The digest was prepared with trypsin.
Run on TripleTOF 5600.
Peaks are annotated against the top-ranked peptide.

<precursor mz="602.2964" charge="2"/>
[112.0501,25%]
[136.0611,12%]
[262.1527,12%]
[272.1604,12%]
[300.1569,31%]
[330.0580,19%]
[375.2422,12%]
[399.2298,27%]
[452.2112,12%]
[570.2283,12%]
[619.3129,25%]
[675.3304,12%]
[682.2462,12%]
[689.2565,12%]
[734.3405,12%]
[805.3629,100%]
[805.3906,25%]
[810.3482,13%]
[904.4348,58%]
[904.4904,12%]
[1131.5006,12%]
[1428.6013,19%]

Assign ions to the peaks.
262.1527	y2
272.1604	a3
300.1569	b3
375.2422	y3
399.2298	b4
619.3129	y5
734.3405	y6
805.3629	y7
904.4348	y8

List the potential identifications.
DALVADEDLSR
How sure: very high, 99%
Not ruled out: none

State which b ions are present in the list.
b3 and b4.

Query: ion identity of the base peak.
The ion observed at m/z 805.3629 is y7. It represents the last 7 residues (ADEDLSR), charge 1+.

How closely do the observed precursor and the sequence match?
The calculated m/z is 602.2962, so the error is +0.3 ppm.

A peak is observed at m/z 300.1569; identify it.
m/z 300.1569 is labelled b3, which refers to the first 3 residues (DAL), charge 1+.